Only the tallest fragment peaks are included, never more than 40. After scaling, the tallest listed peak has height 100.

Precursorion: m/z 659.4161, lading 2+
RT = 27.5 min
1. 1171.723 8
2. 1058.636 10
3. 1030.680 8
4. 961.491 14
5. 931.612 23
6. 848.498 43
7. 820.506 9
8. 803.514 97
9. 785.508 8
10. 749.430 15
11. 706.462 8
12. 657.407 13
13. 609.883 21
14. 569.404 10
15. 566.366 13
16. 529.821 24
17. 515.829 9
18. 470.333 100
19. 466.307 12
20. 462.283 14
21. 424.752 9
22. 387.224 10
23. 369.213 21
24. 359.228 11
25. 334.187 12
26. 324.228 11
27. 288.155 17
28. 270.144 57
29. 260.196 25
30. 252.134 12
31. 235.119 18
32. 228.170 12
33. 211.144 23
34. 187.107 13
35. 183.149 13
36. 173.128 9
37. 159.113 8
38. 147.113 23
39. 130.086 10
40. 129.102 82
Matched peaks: 470.333 = y_4, 803.514 = y_7, 129.102 = y_1-H2O, 270.144 = b_3-H2O, 848.498 = b_8, 260.196 = y_2, 529.821 = b_10++, 931.612 = y_8, 147.113 = y_1, 211.144 = int. PL, 369.213 = b_4-H2O, 609.883 = y_11++, 235.119 = int. PH, 288.155 = b_3, 749.430 = b_7, 462.283 = int. VKPH, 187.107 = b_2, 566.366 = y_10++, 657.407 = int. PHVPLI, 183.149 = int. PL-CO, 228.170 = int. VK, 466.307 = y_8++, 334.187 = int. PHV, 359.228 = a_4, 324.228 = int. PLI, 1058.636 = b_10, 569.404 = y_5, 130.086 = y_1-NH3, 387.224 = b_4, 424.752 = b_8++, 820.506 = a_8, 159.113 = a_2, 706.462 = y_6, 1171.723 = b_11, 1030.680 = y_9
Rank 1: VSTVKPHVPLIK
Confidence: very high, 99%
Also possible: n/a
Mods: none; Molecular formula: C62H108N16O15; Theoretical neutral mass: 1316.8180 Da; Mass error: -0.3 ppm; Bond coverage: 10 of 11; Protein: Uncharacterized protein LOC113468189 (LOC113468189, A0A3Q0IWZ0); Measured neutral mass: 1316.818 Da; Order taken from the database: P9-L10

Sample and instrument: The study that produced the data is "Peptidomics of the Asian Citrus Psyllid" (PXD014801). Species of origin: Diaphorina citri. The workflow contained no protease digestion step. What were the spectra measured on? Orbitrap Fusion Lumos.